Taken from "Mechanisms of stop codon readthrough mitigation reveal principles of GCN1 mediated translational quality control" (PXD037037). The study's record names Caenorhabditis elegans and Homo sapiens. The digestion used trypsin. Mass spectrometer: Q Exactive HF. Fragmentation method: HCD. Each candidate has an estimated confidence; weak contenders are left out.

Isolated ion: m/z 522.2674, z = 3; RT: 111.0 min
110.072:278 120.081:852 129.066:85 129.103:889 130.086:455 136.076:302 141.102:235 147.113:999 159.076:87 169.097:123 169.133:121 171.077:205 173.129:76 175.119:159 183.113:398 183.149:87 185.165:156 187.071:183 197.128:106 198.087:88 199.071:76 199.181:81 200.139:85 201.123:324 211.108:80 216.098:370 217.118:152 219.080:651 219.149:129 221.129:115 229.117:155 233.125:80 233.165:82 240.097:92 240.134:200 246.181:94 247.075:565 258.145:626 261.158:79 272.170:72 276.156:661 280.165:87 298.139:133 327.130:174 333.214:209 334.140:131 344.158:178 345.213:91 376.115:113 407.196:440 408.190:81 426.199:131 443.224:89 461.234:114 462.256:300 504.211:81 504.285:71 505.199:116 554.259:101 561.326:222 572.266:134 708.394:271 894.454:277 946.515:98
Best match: EVSQQVGEFVESVK
Probability: 0.99
Alternatives: none
PTMs: none
Molecular formula: C68H109N17O25
Calculated monoisotopic mass: 1563.7781 Da
Matched intensity: 42%
Bond coverage: 9 of 13
Measured neutral mass: 1563.780 Da
Explained peaks:
| m/z | ion |
|---|---|
| 120.081 | immonium F |
| 129.103 | y1-H2O |
| 130.086 | y1-NH3 |
| 147.113 | y1 |
| 201.123 | a2 |
| 211.108 | b2-H2O |
| 229.117 | b2 |
| 246.181 | y2 |
| 298.139 | b3-H2O |
| 333.214 | y3 |
| 334.140 | int(GEF) |
| 344.158 | int(SQQ) |
| 426.199 | b4-H2O |
| 443.224 | int(VSQQ) |
| 462.256 | y4 |
| 554.259 | b5-H2O |
| 561.326 | y5 |
| 572.266 | b5 |
| 708.394 | y6 |
| 894.454 | y8 |